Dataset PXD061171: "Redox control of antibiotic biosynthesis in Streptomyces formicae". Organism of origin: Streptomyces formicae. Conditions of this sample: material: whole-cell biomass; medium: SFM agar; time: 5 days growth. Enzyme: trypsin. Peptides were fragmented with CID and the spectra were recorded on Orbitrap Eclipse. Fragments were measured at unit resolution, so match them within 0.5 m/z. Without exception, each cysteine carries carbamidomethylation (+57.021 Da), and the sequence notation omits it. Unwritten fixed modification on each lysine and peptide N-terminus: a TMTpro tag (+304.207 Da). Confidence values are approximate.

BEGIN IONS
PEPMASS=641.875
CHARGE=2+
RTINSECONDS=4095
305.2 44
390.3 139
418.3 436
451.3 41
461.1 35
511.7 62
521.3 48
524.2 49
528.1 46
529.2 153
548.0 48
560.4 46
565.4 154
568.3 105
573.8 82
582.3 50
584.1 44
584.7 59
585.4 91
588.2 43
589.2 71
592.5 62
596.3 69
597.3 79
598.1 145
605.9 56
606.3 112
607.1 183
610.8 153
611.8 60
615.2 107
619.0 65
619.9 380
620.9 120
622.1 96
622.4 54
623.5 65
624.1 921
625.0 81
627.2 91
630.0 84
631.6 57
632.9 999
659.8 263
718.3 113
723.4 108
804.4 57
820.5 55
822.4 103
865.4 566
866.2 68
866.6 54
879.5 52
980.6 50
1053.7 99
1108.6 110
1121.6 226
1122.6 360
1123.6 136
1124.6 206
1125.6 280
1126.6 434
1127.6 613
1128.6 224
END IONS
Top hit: IFGTVGTQR
Certainty: 99%
Could also be: none in contention
Explained intensity: 31% | Bond coverage: 8 of 8 | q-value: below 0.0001
Explained peaks:
- y4+, 461.1
- y5+, 560.4
- y7+, 718.3
- y8+, 865.4
- b1+, 418.3
- b2+, 565.4
- b3+, 622.4
- b4+, 723.4
- b5+, 822.4
- b6+, 879.5
- b7+, 980.6
- b8+, 1108.6
- b5-H2O+, 804.4
- a1+, 390.3
- precursor-H2O++, 632.9
- y8+ isotope, 866.2